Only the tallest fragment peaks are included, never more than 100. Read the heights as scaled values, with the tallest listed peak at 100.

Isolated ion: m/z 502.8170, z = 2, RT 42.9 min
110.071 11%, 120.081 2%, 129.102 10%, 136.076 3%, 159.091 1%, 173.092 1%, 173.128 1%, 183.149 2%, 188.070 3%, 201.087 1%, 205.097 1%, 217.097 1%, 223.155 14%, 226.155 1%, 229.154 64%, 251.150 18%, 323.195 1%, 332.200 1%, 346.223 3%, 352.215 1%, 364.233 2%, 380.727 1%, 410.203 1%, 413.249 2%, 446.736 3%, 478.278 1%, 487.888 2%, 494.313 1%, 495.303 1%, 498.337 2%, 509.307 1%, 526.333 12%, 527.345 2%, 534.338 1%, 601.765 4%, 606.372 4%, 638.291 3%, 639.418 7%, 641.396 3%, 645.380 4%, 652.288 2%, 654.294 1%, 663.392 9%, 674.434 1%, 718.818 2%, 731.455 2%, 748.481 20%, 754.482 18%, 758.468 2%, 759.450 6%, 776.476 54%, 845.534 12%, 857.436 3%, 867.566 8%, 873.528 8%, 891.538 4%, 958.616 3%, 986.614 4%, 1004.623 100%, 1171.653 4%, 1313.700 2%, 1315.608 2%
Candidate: HLLNKGLPL
How sure: near certain
Not ruled out: none close
PTMs: none; Formula: C47H81N13O11; Monoisotopic mass: 1003.6179 Da; Mass error: +1.6 ppm; Share of listed intensity explained: 79%; Cleavages seen: 8 of 8; Protein's organism: Homo sapiens; Residues the ladder does not order: none
Annotated peaks: 110.071 immonium H | 223.155 a2 | 229.154 y2 | 251.150 b2 | 323.195 b6-H2O++ | 332.200 b6++ | 346.223 b3-H2O | 364.233 b3 | 413.249 internal LNKG | 478.278 b4 | 606.372 b5 | 641.396 y6 | 645.380 b6-H2O | 663.392 b6 | 748.481 a7 | 754.482 y7 | 758.468 b7-H2O | 759.450 b7-NH3 | 776.476 b7 | 845.534 a8 | 867.566 y8 | 873.528 b8 | 1004.623 precursor

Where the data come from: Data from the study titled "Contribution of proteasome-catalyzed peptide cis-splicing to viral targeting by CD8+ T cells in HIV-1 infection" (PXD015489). The sample comes from Homo sapiens. Sample details: strain: C8166; material: T cell line cells; treatment: uninfected; extract: HLA class I-bound peptides (W6/32 immunoprecipitation). The samples were not digested with a protease. Note that the instrument was Orbitrap Fusion Lumos.